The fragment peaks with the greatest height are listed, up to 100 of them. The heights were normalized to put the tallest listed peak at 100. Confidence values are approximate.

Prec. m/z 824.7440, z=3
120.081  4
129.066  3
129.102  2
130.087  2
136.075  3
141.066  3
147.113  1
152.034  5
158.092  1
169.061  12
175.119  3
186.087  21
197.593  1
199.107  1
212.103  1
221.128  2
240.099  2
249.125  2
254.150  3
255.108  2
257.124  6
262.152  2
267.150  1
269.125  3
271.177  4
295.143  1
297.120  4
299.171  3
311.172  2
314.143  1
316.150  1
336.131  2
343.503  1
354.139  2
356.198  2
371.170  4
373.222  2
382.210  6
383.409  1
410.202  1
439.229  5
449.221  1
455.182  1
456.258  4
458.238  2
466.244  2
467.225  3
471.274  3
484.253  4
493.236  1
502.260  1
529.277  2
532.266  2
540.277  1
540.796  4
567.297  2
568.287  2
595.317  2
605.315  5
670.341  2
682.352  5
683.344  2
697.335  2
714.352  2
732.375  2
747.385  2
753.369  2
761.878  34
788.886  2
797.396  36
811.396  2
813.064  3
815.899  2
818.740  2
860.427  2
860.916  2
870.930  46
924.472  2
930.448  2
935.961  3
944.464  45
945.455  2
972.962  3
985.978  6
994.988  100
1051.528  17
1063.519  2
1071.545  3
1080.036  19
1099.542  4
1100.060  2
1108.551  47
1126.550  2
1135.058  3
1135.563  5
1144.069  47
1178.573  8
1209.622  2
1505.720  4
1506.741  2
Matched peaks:
m/z 120.081: Imm-F
m/z 129.066: internal AG
m/z 136.075: Imm-Y
m/z 158.092: a2
m/z 169.061: b2-NH3
m/z 175.119: y1
m/z 186.087: b2
m/z 221.128: internal TF-CO
m/z 240.099: b3-NH3
m/z 249.125: internal TF
m/z 257.124: b3
m/z 262.152: y2
m/z 267.150: internal FF-CO
m/z 295.143: internal FF
m/z 297.120: b4-NH3
m/z 299.171: internal AGGL
m/z 314.143: b4
m/z 354.139: b5-NH3
m/z 371.170: b5
m/z 456.258: a6
m/z 466.244: b6-H2O
m/z 467.225: b6-NH3
m/z 484.253: b6
m/z 540.796: y9(2+)
m/z 595.317: y5
m/z 605.315: y10(2+)
m/z 682.352: y6
m/z 714.352: b8-H2O
m/z 732.375: b8
m/z 753.369: y13-NH3(2+)
m/z 761.878: y13(2+)
m/z 788.886: y14-NH3(2+)
m/z 797.396: y14(2+)
m/z 811.396: y7
m/z 818.740: p-H2O(3+)
m/z 870.930: y15(2+)
m/z 924.472: y8
m/z 930.448: b18-H2O(2+)
m/z 944.464: y16(2+)
m/z 985.978: y17-H2O(2+)
m/z 994.988: y17(2+)
m/z 1051.528: y18(2+)
m/z 1080.036: y19(2+)
m/z 1099.542: y20-H2O(2+)
m/z 1108.551: y20(2+)
m/z 1135.058: y21-H2O(2+)
m/z 1135.563: y21-NH3(2+)
m/z 1144.069: y21(2+)
m/z 1209.622: y10
m/z 1505.720: y13-NH3
Peptide call: GQAGGLTFFAPSEERLESGLYSR [0.99]
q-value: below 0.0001
Taxon: Pisum sativum
Order taken from the database: G1-Q2, P11-E13, G19-Y21

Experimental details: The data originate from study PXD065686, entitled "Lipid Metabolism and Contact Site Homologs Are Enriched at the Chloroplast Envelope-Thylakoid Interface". Species: Lathyrus oleraceus. Recorded for this sample: material: chloroplast membrane fraction; extract: sucrose gradient membrane fraction, in-gel tryptic digest. Digested with trypsin. Note that the instrument was Orbitrap Eclipse.